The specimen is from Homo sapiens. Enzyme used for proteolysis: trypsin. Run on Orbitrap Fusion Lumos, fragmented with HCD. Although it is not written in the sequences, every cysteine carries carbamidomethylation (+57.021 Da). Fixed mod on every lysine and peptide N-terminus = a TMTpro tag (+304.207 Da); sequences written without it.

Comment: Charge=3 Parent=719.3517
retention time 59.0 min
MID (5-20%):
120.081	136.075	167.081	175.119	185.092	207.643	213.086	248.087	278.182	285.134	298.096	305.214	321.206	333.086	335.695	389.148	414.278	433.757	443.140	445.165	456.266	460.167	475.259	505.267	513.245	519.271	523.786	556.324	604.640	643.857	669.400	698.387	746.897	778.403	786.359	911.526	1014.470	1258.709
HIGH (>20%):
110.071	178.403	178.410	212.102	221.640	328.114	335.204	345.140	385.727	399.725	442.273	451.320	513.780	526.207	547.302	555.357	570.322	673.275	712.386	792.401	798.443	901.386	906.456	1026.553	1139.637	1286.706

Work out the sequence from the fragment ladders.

The precursor, m/z 719.3517 with charge state 3+, has neutral mass 2155.033 Da.

Beginning at water plus a proton (19.018), read the y ions from the C-terminus:
y2 248.087: +229.069 = a gap that fits D + N (order open)
y3 345.140: +97.053 = P
y4 460.167: +115.027 = D
From the last y ion to the intact peptide (MH+): 1695.87 = residues left unassigned

b ladder from the N-terminus, baseline proton = 1.007:
b1 442.273: +441.266 = H with the terminal +304.21
b2 555.357: +113.084 = L/I
b3 669.400: +114.043 = N
b4 798.443: +129.043 = E
b5 911.526: +113.083 = L/I
b6 1026.553: +115.027 = D
b7 1139.637: +113.084 = L/I
b8 1286.706: +147.069 = F

Across the two ladders, b 1286.706 to the complement of y 460.167: 410.17 = residues left unassigned

What the steps support is HLNELDLF(410.17 Da)DP(229.069 Da); they leave the rest open. L is written for L/I.

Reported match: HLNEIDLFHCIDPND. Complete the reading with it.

- HC[+57.0215]I: calculated 410.174, observed 410.17
- ND: calculated 229.070, observed 229.069
Its calculated mass is 2155.033 Da, and the precursor gives 2155.033.

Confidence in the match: secure
Annotated peaks: 442.273 is b1, 399.725 is b4(2+), 513.780 is b6(2+), 110.071 is imm(H), 335.204 is b3(2+), 328.114 is y3-NH3, 345.140 is y3, 906.456 is b12(2+), 526.207 is int(HCID), 570.322 is b7(2+), 1286.706 is b8, 1026.553 is b6, 1139.637 is b7, 212.102 is int(PN), 712.386 is b9(2+), 555.357 is b2, 221.640 is b1(2+), 798.443 is b4, 792.401 is b10(2+), 298.096 is int(HC), 248.087 is y2, 414.278 is a1, 120.081 is imm(F), 389.148 is int(CID), 669.400 is b3, 443.140 is y4-NH3, 285.134 is int(FH), 445.165 is int(FHC), 456.266 is b5(2+), 185.092 is int(DP-CO), 911.526 is b5, 505.267 is b6-NH3(2+), 305.214 is intact tag, 643.857 is b8(2+), 278.182 is b2(2+), 1258.709 is a8, 213.086 is int(DP), 513.245 is int(DLFH), 460.167 is y4